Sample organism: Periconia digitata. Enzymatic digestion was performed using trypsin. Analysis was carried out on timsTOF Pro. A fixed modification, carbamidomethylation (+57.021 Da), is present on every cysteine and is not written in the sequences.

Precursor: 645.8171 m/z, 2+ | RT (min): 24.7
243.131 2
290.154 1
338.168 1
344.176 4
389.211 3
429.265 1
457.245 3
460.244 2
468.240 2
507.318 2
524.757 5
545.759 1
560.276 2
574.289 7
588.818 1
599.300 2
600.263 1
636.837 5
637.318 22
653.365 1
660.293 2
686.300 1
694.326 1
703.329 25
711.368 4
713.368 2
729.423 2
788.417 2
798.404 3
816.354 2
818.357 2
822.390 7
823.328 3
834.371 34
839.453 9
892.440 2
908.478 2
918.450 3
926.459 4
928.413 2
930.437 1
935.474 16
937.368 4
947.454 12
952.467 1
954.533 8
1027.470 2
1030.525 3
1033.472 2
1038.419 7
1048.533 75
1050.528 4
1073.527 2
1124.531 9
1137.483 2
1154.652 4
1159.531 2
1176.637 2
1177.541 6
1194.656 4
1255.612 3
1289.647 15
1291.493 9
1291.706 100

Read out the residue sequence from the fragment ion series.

A neutral mass of 1289.620 Da follows from the precursor at m/z 645.8171 with charge 2+.

y ladder, starting at 19.018 for water plus a proton, read from the C-terminus:
y 389.211: +370.193 = an unresolved gap
y 460.244: +71.033 = A
y 574.289: +114.045 = N
y 703.329: +129.040 = E
y 834.371: +131.042 = M
y 947.454: +113.083 = L/I
y 1177.541: +230.087 = maybe E + T; order not shown
From: last y ion; to: whole peptide (MH+); difference: 113.09 = L/I

The b series is read from the N-terminus and starts from a proton (1.007):
b2 243.131: +242.124 = maybe E + L/I, or K + N; order not shown
b3 344.176: +101.045 = T

Given the precursor mass, the b ion at 243.131 and the y ion at 1177.541 break bonds that are 129.04 apart: E

What the steps support is LETLMENA[370.193 Da]; they leave the rest open. L is written for L/I.

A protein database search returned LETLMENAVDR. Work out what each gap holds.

VDR accounts for the 370.193 gap (calc. 370.196).
Peptide mass: 1289.629 Da (calculated).

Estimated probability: 0.99
Explained peaks:
ion	m/z
b(2)	243.131
b(3)	344.176
y(3)	389.211
y(4)	460.244
y(9)^2	524.757
y(5)	574.289
y(6)-NH3	686.300
y(6)	703.329
y(7)-H2O	816.354
y(7)	834.371
y(8)-NH3	930.437
y(8)	947.454
y(10)-H2O	1159.531
y(10)	1177.541